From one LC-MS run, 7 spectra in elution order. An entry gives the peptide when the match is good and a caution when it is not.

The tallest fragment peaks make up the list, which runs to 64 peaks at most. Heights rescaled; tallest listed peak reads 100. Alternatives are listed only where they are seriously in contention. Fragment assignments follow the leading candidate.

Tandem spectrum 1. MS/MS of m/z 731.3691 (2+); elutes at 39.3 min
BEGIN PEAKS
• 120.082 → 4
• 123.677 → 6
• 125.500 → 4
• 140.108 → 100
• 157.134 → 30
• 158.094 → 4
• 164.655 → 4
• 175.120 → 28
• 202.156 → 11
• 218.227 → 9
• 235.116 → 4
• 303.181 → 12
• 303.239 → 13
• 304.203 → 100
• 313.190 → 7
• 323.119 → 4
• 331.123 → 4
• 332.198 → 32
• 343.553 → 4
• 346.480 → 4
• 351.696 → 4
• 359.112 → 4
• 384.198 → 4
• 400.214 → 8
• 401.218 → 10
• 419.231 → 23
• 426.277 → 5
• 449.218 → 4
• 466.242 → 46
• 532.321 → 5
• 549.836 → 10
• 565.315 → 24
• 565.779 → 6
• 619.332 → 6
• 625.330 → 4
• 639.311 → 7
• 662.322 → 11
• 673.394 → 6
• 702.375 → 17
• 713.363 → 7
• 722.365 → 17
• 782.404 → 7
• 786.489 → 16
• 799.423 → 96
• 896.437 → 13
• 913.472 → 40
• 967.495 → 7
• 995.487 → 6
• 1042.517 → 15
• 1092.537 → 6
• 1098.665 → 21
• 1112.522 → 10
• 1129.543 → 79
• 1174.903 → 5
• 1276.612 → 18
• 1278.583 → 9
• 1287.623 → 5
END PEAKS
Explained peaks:
175.120: y(1) +R
303.181: y(2) +Q
466.242: y(3) +Y
565.315: y(4) +V
702.375: y(5) +H
351.696: y(5)++
799.423: y(6) +P
400.214: y(6)++
913.472: y(7) +N
1042.517: y(8) +E
1129.543: y(9) +S
1276.612: y(10) +F
332.198: b(2) +K[+56.0262]F
419.231: b(3) +S
662.322: b(5) +EN
896.437: b(7) +PH
995.487: b(8) +V
158.094: y(1)-NH3
449.218: y(3)-NH3
782.404: y(6)-NH3
1112.522: y(9)-NH3
401.218: b(3)-H2O
157.134: a(1)
304.203: a(2)
722.365: p-NH3++
120.082: immonium F
Proposed sequence: K[+56.0262]FSENPHVYQR isolated at M+1
Posterior probability: 0.55
Alternative assignments: [+56.0262]-KFSENPHVYQR isolated at M+1 (prob. 0.20); something unlisted (prob. 0.25)
These differ only in where the modification sits.

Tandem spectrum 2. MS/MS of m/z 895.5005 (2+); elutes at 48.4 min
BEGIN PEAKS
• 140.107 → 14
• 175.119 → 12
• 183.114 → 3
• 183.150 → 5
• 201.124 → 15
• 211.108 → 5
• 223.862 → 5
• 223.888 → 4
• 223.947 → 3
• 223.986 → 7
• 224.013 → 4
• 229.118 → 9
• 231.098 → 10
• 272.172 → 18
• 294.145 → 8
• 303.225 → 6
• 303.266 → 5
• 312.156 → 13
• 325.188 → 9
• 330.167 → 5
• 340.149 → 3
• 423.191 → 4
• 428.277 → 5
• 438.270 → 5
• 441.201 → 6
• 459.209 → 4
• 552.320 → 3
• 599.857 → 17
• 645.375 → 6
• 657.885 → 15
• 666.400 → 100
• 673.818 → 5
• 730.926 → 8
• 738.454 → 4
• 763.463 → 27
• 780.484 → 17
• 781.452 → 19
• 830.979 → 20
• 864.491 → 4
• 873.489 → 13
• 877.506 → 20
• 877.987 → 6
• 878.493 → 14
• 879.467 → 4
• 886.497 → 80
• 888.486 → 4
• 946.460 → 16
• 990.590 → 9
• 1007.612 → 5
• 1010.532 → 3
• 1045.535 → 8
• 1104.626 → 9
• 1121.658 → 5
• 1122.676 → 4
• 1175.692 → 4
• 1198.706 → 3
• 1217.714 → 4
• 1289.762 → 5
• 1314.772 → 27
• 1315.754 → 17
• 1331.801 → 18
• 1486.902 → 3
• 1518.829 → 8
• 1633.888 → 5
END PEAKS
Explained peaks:
175.119: y(1) +R
272.172: y(2) +P
428.277: y(3) +R
780.484: y(6) +PAK[+56.0262]
1007.612: y(8) +LN
1121.658: y(9) +N
1331.801: y(11) +PL
666.400: y(11)++
730.926: y(12)++ +E
781.452: y(13)++ +T
830.979: y(14)++ +V
229.118: b(2) +EV
330.167: b(3) +T
459.209: b(4) +E
1518.829: b(13)
763.463: y(6)-NH3
877.506: y(7)-NH3
990.590: y(8)-NH3
1104.626: y(9)-NH3
1217.714: y(10)-NH3
1314.772: y(11)-NH3
657.885: y(11)-NH3++
211.108: b(2)-H2O
312.156: b(3)-H2O
441.201: b(4)-H2O
201.124: a(2)
886.497: p-H2O++
231.098: int. TE
325.188: int. PLN
438.270: int. PLNL
Proposed sequence: EVTEPLNLNPAK[+56.0262]RPR
Posterior probability: 0.90
Alternative assignments: none
Theoretical neutral mass: 1788.9846 Da
Error: +1.0 ppm

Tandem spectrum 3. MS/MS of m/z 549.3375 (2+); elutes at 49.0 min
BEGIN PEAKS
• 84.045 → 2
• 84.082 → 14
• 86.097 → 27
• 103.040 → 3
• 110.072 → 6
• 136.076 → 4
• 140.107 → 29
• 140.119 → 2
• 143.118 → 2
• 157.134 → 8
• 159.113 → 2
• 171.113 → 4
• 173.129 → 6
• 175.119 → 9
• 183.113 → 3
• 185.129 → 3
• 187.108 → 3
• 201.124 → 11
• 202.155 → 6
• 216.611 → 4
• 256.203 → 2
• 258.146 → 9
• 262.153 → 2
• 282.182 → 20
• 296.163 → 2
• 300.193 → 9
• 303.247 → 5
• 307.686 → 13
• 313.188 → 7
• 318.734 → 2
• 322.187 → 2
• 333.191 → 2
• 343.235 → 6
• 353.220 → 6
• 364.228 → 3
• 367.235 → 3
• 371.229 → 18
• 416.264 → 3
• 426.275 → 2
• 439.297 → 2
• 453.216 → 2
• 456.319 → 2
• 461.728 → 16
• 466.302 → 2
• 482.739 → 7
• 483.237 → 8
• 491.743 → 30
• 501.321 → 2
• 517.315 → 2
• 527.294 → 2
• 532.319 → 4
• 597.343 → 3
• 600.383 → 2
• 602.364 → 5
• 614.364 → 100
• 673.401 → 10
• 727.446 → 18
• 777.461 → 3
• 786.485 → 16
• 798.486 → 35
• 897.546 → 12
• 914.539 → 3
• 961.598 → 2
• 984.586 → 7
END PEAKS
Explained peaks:
175.119: y(1) +R
262.153: y(2) +S
333.191: y(3) +A
517.315: y(4) +K[+56.0262]
614.364: y(5) +P
307.686: y(5)++
727.446: y(6) +I
364.228: y(6)++
798.486: y(7) +A
897.546: y(8) +V
984.586: y(9) +S
201.124: b(2) +LS
300.193: b(3) +V
371.229: b(4) +A
597.343: y(5)-NH3
183.113: b(2)-H2O
282.182: b(3)-H2O
353.220: b(4)-H2O
466.302: b(5)-H2O
173.129: a(2)
343.235: a(4)
143.118: int. VA-CO
157.134: int. AI-CO
159.113: int. SV-CO
171.113: int. VA
185.129: int. AI
187.108: int. SV
258.146: int. SVA
86.097: immonium L/I
Proposed sequence: LSVAIPK[+56.0262]ASR
Posterior probability: 0.90
Alternative assignments: none
Theoretical neutral mass: 1096.6604 Da
Error: +0.0 ppm

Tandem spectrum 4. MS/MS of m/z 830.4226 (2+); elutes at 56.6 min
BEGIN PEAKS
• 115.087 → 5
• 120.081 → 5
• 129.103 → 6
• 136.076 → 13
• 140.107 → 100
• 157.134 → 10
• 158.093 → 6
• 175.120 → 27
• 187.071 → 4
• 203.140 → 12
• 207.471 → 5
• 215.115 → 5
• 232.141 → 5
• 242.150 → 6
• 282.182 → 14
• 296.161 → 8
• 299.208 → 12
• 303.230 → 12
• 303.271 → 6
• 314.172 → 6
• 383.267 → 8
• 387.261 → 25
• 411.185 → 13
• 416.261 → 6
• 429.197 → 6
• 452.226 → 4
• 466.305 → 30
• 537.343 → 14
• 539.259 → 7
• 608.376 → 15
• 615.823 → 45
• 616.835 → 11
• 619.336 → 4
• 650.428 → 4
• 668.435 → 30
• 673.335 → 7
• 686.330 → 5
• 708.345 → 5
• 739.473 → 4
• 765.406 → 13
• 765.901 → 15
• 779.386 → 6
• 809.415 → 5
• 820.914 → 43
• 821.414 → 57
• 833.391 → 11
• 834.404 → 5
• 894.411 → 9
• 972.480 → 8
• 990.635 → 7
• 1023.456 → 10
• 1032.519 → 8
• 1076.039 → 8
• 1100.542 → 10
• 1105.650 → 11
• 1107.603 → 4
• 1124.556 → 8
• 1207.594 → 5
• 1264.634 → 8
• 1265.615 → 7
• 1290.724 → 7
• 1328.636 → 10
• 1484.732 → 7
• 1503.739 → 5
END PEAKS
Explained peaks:
175.120: y(1) +R
232.141: y(2) +G
452.226: y(4) +GY
539.259: y(5) +S
686.330: y(6) +F
833.391: y(7) +F
615.823: y(10)++ +IQR
673.335: y(11)++ +D
765.406: y(12)++ +K[+56.0262]
314.172: b(2) +EK[+56.0262]
429.197: b(3) +D
1207.594: b(9)
1264.634: b(10) +G
1484.732: b(12) +YG
158.093: y(1)-NH3
215.115: y(2)-NH3
972.480: y(8)-NH3
1100.542: y(9)-NH3
1328.636: y(11)-NH3
296.161: b(2)-H2O
411.185: b(3)-H2O
809.415: b(6)-NH3
820.914: p-H2O++
821.414: p-NH3++
242.150: int. IQ
120.081: immonium F
136.076: immonium Y
765.901: y(12)++ iso1
Proposed sequence: EK[+56.0262]DIQRFFSGYGR isolated at M+1
Posterior probability: 0.90
Alternative assignments: none
Theoretical neutral mass: 1657.8213 Da

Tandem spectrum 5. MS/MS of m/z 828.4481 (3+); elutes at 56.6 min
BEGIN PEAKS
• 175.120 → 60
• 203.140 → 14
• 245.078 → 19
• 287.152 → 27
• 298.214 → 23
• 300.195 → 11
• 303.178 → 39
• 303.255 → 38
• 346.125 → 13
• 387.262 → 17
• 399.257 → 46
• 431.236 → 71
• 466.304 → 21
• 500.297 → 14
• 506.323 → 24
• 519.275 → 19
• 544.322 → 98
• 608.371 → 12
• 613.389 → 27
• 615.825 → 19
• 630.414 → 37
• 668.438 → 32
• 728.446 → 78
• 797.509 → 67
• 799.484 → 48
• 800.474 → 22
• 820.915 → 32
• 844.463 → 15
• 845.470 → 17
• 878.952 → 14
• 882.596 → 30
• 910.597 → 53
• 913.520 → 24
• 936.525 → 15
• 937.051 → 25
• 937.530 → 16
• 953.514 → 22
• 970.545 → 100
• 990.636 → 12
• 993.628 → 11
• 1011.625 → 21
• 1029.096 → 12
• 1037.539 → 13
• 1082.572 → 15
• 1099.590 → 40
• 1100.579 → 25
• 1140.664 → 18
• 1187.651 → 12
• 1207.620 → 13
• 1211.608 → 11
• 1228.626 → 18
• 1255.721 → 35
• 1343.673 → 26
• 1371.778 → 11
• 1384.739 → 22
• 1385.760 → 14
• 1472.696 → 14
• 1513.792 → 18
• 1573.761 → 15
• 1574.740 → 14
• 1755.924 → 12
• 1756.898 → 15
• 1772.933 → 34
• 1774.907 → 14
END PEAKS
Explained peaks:
175.120: y(1) +R
303.178: y(2) +Q
431.236: y(3) +Q
544.322: y(4) +L
728.446: y(5) +K[+56.0262]
799.484: y(6) +A
913.520: y(7) +N
970.545: y(8) +G
1099.590: y(9) +E
1228.626: y(10) +E
1343.673: y(11) +D
1472.696: y(12) +E
1573.761: y(13) +T
500.297: b(4)
613.389: b(5) +L
797.509: b(6) +K[+56.0262]
399.257: b(6)++
910.597: b(7) +L
1011.625: b(8) +T
506.323: b(8)++
1140.664: b(9) +E
1255.721: b(10) +D
1384.739: b(11) +E
1513.792: b(12) +E
1755.924: b(15) +GNA
953.514: y(8)-NH3
1082.572: y(9)-NH3
1211.608: y(10)-NH3
287.152: b(2)-NH3
993.628: b(8)-H2O
882.596: a(7)
245.078: int. ED
298.214: int. LK[+56.0262]
346.125: int. TED
Proposed sequence: FRPVLK[+56.0262]LTEDEEGNAK[+56.0262]LQQR
Posterior probability: 0.90
Alternative assignments: none
Theoretical neutral mass: 2482.3180 Da
Error: +1.8 ppm

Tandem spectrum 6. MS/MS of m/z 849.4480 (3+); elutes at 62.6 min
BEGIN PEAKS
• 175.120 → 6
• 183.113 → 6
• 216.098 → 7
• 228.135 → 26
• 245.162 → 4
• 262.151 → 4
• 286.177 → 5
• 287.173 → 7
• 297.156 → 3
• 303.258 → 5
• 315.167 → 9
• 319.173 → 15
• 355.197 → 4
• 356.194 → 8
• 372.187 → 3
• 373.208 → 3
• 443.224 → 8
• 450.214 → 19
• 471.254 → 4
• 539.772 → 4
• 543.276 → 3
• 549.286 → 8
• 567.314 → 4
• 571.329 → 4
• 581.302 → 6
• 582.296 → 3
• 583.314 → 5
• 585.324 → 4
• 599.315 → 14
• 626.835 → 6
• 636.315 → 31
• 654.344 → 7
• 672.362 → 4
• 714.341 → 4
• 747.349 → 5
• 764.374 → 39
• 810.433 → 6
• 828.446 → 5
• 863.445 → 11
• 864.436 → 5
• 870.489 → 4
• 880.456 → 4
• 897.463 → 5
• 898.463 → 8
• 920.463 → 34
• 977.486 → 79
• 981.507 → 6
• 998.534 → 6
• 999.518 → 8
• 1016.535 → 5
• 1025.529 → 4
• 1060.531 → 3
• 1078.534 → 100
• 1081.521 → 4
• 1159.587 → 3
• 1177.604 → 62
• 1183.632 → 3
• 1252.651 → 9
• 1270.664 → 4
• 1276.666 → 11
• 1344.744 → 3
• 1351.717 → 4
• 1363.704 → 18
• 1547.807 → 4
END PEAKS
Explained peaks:
175.120: y(1) +R
262.151: y(2) +S
319.173: y(3) +G
450.214: y(4) +M
549.286: y(5) +V
636.315: y(6) +S
764.374: y(7) +Q
863.445: y(8) +V
920.463: y(9) +G
977.486: y(10) +G
1078.534: y(11) +T
539.772: y(11)++
1177.604: y(12) +V
1276.666: y(13) +V
1363.704: y(14) +S
228.135: b(3) +GAV
356.194: b(4) +Q
443.224: b(5) +S
599.315: b(7) +GV
714.341: b(8) +D
898.463: b(9) +K[+56.0262]
999.518: b(10) +T
1183.632: b(11) +K[+56.0262]
1270.664: b(12) +S
747.349: y(7)-NH3
1060.531: y(11)-H2O
1159.587: y(12)-H2O
581.302: b(7)-H2O
880.456: b(9)-H2O
981.507: b(10)-H2O
583.314: b(11)-H2O++
1252.651: b(12)-H2O
626.835: b(12)-H2O++
1351.717: b(13)-H2O
216.098: int. QS
286.177: int. K[+56.0262]T
297.156: int. VQS-H2O
315.167: int. VQS
355.197: int. TK[+56.0262]S-H2O
372.187: int. VQSG
373.208: int. TK[+56.0262]S
585.324: int. DK[+56.0262]TK[+56.0262]
Proposed sequence: GAVQSGVDK[+56.0262]TK[+56.0262]SVVTGGVQSVMGSR
Posterior probability: 0.90
Alternative assignments: none
Theoretical neutral mass: 2545.3170 Da
Error: +2.0 ppm

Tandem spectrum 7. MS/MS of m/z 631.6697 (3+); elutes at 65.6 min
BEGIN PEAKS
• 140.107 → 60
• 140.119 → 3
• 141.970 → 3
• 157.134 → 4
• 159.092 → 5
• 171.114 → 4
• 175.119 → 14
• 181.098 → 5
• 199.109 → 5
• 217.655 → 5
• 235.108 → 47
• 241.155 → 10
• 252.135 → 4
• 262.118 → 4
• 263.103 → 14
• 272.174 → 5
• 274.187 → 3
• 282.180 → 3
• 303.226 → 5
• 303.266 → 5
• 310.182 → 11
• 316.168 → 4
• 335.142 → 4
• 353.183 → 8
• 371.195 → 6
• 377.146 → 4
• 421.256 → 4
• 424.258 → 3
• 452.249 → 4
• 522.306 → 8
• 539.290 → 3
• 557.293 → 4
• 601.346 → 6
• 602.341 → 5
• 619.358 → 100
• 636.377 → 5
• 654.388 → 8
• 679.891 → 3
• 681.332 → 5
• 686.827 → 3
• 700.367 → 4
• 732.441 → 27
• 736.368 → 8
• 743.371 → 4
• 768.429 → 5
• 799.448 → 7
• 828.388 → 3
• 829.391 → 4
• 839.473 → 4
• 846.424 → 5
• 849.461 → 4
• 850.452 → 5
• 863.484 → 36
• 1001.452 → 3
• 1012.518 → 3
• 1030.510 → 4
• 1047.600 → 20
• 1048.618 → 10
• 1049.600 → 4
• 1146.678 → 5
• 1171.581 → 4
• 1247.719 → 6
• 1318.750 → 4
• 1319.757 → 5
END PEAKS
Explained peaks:
175.119: y(1) +R
274.187: y(2) +V
421.256: y(3) +F
522.306: y(4) +T
619.358: y(5) +P
310.182: y(5)++
732.441: y(6) +L
863.484: y(7) +M
1047.600: y(8) +K[+56.0262]
1146.678: y(9) +V
1247.719: y(10) +T
1318.750: y(11) +A
263.103: b(2) +DF
377.146: b(3) +N
601.346: y(5)-H2O
828.388: b(8)-H2O
1012.518: b(9)-H2O
235.108: a(2)
171.114: int. PT-CO
181.098: int. PT-H2O
199.109: int. PT
262.118: int. FN
316.168: int. K[+56.0262]M
371.195: int. PTAT
1319.757: y(11) iso1
Proposed sequence: DFNPTATVK[+56.0262]MLPTFVR
Posterior probability: 0.90
Alternative assignments: none
Theoretical neutral mass: 1891.9866 Da
Error: +0.4 ppm

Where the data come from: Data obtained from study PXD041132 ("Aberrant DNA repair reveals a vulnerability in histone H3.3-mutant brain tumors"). The sample is from Homo sapiens. The protease here was trypsin. Acquired on Q Exactive HF with HCD.